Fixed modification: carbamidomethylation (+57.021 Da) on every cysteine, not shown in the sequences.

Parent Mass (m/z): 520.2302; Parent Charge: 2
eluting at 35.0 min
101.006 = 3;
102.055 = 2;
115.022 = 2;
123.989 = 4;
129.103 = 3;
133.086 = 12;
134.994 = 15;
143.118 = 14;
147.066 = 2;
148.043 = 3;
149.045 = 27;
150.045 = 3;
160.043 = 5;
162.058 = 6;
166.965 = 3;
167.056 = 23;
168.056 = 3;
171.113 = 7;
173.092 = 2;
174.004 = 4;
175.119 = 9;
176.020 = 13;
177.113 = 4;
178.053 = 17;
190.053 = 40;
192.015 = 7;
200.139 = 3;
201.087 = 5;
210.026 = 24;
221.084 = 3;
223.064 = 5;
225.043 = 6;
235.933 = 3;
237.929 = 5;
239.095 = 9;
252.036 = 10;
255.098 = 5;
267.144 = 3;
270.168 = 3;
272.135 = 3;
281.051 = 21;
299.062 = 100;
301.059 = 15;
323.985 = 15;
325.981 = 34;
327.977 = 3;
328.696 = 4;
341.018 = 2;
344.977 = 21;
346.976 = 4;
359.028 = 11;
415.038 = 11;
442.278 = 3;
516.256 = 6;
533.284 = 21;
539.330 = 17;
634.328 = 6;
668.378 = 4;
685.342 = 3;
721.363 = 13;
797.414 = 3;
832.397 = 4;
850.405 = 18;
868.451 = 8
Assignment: [Acetyl]-M[Oxidation]ESTPFNR (very strong, 99%)
Chemical formula: C43H66N12O16S
Monoisotopic mass: 1038.4440 Da
Explained intensity: 20%
From protein: LIM domain and actin-binding protein 1 (Lima1, Q9ERG0)
Location: 1-8
Assigned peaks:
101.006 = 3 "?";
102.055 = 2 "immonium E";
115.022 = 2 "?";
123.989 = 4 "?";
129.103 = 3 "?";
133.086 = 12 "?";
134.994 = 15 "?";
143.118 = 14 "?";
147.066 = 2 "?";
148.043 = 3 "?";
149.045 = 27 "?";
150.045 = 3 "?";
160.043 = 5 "?";
162.058 = 6 "a1";
166.965 = 3 "?";
167.056 = 23 "?";
168.056 = 3 "?";
171.113 = 7 "?";
173.092 = 2 "?";
174.004 = 4 "?";
175.119 = 9 "y1";
176.020 = 13 "?";
177.113 = 4 "?";
178.053 = 17 "?";
190.053 = 40 "b1";
192.015 = 7 "?";
200.139 = 3 "?";
201.087 = 5 "?";
210.026 = 24 "?";
221.084 = 3 "?";
223.064 = 5 "?";
225.043 = 6 "?";
235.933 = 3 "?";
237.929 = 5 "?";
239.095 = 9 "?";
252.036 = 10 "?";
255.098 = 5 "b2-CH4SO";
267.144 = 3 "y4++";
270.168 = 3 "?";
272.135 = 3 "y2-NH3";
281.051 = 21 "?";
299.062 = 100 "?";
301.059 = 15 "?";
323.985 = 15 "?";
325.981 = 34 "?";
327.977 = 3 "?";
328.696 = 4 "?";
341.018 = 2 "?";
344.977 = 21 "?";
346.976 = 4 "?";
359.028 = 11 "?";
415.038 = 11 "?";
442.278 = 3 "?";
516.256 = 6 "y4-NH3";
533.284 = 21 "y4";
539.330 = 17 "?";
634.328 = 6 "y5";
668.378 = 4 "?";
685.342 = 3 "?";
721.363 = 13 "y6";
797.414 = 3 "?";
832.397 = 4 "y7-H2O";
850.405 = 18 "y7";
868.451 = 8 "?"

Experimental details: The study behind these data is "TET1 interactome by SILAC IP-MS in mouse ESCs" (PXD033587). Organism of origin: Mus musculus. Sample conditions: material: embryonic stem cells; silac mix: Tet1 FLAG IP (light) vs empty vector IP (heavy). Protease for the digest: trypsin. Peptides were fragmented with HCD and the spectra were recorded on LTQ Orbitrap Velos.